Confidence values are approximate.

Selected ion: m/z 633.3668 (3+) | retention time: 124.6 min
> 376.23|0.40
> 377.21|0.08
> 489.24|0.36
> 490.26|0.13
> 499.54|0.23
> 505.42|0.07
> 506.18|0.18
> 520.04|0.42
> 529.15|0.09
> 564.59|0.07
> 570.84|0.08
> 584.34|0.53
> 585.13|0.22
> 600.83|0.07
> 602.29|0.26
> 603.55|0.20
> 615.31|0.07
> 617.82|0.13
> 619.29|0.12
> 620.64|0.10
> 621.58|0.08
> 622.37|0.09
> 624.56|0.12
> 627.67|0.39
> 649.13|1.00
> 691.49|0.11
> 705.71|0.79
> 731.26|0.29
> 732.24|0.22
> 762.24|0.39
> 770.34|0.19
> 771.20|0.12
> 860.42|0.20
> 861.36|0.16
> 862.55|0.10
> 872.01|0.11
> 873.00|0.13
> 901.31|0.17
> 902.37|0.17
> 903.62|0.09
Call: [TMT6plex]-EIGLQMHEELLK[TMT6plex]
Conf.: firm
PTMs: a TMT 6/10/11-plex tag on the N-terminus and a TMT 6/10/11-plex tag on K12; Molecular formula: C79[13C]8H146N18[15N]2O24S; Error: +2.0 ppm; Matched intensity: 61%; Bonds covered: 8 of 11; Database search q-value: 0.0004; Residues whose order the peaks leave open: E1-G3, L4-Q5
Labelled peaks:
376.23 → y1
489.24 → y2
602.29 → y3
731.26 → y4
860.42 → y5
564.59 → y7^2+
529.15 → b3
901.31 → b6
520.04 → b7^2+
649.13 → b9^2+
705.71 → b10^2+
762.24 → b11^2+
584.34 → b8^2+ or y3-H2O
770.34 → b5 or y11^2+
377.21 → y1 M+1
490.26 → y2 M+1

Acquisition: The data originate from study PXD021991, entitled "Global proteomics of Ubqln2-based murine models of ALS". The study covers Homo sapiens and Mus musculus. The study asks how loss or mutation of the proteasome shuttle UBQLN2, linked to familial ALS/FTD, changes the proteome of mouse neural tissue. This dataset is one TMT10-plex of hippocampus from Ubqln2 knockout and wild-type littermate male mice. It was split into 12 high-pH reversed-phase fractions, each analysed by SPS-MS3. Sample conditions: material: hippocampus; tmt channels: Ubqln2 knockout and wild type littermates mixed; method: TMT10-plex SPS-MS3, Orbitrap Fusion; fraction: 5. Proteolysis was carried out with trypsin. Dissociation method: CID. The fragment scans are low resolution (about ±0.5 m/z).